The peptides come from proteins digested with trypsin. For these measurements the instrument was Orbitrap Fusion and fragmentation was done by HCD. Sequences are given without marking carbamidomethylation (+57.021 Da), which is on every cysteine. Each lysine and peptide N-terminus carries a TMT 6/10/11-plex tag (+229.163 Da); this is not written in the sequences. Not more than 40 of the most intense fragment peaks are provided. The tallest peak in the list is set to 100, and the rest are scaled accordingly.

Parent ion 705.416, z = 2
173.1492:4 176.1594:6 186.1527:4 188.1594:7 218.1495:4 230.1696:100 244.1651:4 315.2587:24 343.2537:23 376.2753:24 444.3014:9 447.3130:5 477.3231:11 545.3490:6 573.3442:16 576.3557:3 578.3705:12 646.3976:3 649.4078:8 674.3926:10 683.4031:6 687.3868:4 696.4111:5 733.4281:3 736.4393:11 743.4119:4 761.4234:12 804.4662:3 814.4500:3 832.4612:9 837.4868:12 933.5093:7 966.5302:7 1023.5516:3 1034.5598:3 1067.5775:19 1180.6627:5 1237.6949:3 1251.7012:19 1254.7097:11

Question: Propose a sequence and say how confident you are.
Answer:
* ITETSATTK (0.99)

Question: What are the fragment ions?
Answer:
ion	m/z
y1	376.2753
y2	477.3231
y3	578.3705
y4	649.4078
y5	736.4393
y6	837.4868
y7	966.5302
y8	1067.5775
b1	343.2537
b2	444.3014
b3	573.3442
b4	674.3926
b5	761.4234
b6	832.4612
b7	933.5093
b8	1034.5598
b5-H2O	743.4119
b6-H2O	814.4500
a1	315.2587
a3	545.3490
a4	646.3976
a5	733.4281
a6	804.4662
prec-H2O^2	696.4111
whole tag	230.1696

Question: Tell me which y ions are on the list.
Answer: y1, y2, y3, y4, y5, y6, y7 and y8.

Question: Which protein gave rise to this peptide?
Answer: Tropomodulin, isoform N (tmod, A0A0B4K6N4), residues 72 to 80 (other genes whose proteins hold it: 1).

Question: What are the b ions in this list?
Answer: b1, b2, b3, b4, b5, b6, b7 and b8.